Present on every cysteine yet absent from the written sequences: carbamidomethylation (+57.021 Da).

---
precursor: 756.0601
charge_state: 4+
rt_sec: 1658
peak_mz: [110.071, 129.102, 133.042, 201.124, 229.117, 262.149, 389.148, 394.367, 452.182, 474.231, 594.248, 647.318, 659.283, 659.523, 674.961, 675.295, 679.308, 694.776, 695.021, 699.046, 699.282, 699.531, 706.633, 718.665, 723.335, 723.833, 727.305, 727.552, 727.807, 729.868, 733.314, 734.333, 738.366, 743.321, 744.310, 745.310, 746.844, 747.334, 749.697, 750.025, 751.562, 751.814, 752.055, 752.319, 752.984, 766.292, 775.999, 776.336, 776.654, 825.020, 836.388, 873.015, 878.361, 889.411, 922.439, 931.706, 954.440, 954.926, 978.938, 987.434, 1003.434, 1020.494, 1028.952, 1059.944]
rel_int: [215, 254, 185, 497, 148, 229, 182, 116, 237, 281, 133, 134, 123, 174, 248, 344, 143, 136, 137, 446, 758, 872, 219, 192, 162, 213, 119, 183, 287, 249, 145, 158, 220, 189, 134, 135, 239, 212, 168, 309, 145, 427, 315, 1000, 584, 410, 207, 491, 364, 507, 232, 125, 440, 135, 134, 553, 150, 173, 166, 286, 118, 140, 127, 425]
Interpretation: DLCCFAHNCSLRPGAQCAHGDCCVR, 0.90
PTMs: only the fixed ones
Molecular formula: C118H185N43O39S6
Error: -0.9 ppm
Share of listed intensity explained: 42%
Cleavages seen: 11 of 24
Neutral mass: 3020.211 Da
Residues the ladder does not order: N8-R12, P13-A18, G20-D21, C22-R25
Peaks accounted for:
y19^3: 752.319
y23^3: 931.706
y21^3: 825.020
a2: 201.124
y20^3 M+1: 776.336
y22^3: 878.361
parent-NH3^4: 751.814
b18^2: 1059.944
y6: 766.292
y24^4 M+2: 727.807
y7^2: 452.182
y18^3: 706.633
imm(H): 110.071
y20^3: 775.999
imm(C(cam)): 133.042
y24^4 M+1: 727.552
b3: 389.148
b2: 229.117
parent-H2O^4: 751.562
y13^2: 744.310
y4: 594.248
y24^4: 727.305

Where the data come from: Conditions of this sample: run type: standard. Fragmentation was carried out by HCD. No biological sample was used; the peptides were synthesised.